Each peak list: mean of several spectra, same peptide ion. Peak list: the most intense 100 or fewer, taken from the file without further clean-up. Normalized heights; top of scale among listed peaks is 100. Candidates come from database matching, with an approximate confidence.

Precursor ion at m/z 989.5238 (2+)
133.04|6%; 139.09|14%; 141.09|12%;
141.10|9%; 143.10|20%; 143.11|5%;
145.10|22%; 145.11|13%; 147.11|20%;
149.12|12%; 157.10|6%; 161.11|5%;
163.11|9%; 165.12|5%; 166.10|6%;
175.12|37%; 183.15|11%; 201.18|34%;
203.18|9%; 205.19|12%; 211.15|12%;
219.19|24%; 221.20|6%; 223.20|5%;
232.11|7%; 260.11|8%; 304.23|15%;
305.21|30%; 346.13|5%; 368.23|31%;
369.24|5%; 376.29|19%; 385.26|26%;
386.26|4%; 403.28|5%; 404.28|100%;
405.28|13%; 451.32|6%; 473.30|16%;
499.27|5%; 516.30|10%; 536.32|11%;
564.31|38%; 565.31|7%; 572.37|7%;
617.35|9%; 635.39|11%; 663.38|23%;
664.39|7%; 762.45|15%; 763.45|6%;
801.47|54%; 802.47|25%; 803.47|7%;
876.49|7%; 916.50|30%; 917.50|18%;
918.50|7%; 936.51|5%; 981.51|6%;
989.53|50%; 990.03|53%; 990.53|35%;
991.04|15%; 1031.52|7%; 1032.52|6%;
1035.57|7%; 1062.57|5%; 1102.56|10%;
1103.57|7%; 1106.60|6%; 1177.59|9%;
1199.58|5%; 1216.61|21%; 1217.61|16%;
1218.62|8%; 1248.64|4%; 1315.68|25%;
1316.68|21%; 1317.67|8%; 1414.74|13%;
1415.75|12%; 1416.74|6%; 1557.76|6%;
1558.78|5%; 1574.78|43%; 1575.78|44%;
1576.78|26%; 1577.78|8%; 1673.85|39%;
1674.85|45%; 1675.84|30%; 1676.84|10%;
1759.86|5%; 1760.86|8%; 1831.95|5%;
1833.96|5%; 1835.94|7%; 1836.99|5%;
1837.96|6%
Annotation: y1 +R (175.12); y3 +PI (385.26); y4 +M (516.30); y5 +T (617.35); y7 +AL (801.47); y8 +D (916.50); y9 +D (1031.52); y10 +A (1102.56); y11 +N (1216.61); y12 +V (1315.68); y13 +V (1414.74); y14 +C(+57.02) (1574.78); b1 +(+304.21)-V (404.28); b2 +C(+57.02) (564.31); b3 +V (663.38); b4 +V (762.45); b5 +N (876.49); b7 +AD (1062.57); b8 +D (1177.59); b9 +A (1248.64); y3-NH3 (368.23); y4-NH3 (499.27); y11-NH3 (1199.58); y14-NH3 (1557.76); a1 (376.29); a2 (536.32); a3 (635.39); prec++ (989.53); internal-PI-CO (183.15); internal-PI (211.15); internal-C(+57.02)V-CO (232.11); internal-C(+57.02)V (260.11); C(cam) immonium (133.04); tag ion (305.21); y3-NH3 13C (369.24); y3 13C (386.26); b1 13C (405.28); b2 13C (565.31); b3 13C (664.39); b4 13C (763.45); y7 13C (802.47); y7 13C2 (803.47); y8 13C (917.50); y8 13C2 (918.50); prec++ 13C (990.03); prec++ 13C2 (990.53); prec++ 13C3 (991.04); y9 13C (1032.52); y10 13C (1103.57); y11 13C (1217.61); y11 13C2 (1218.62); y12 13C (1316.68); y12 13C2 (1317.67); y13 13C (1415.75); y13 13C2 (1416.74); y14-NH3 13C (1558.78); y14 13C (1575.78); y14 13C2 (1576.78); y14 13C3 (1577.78)
Proposed peptide: (+304.21)-VC(+57.02)VVNADDALTMPIR
Assignment confidence: 99%
Other contenders: none in contention
Matched intensity: 69%
Cleavages seen: 13 of 14
Protein match: UDP-N-acetylmuramoylalanine--D-glutamate ligase (murD, P14900)
Protein positions: 208-222
Species: Escherichia coli

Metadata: The sample analysed here came from Escherichia coli. The method of fragmentation was HCD.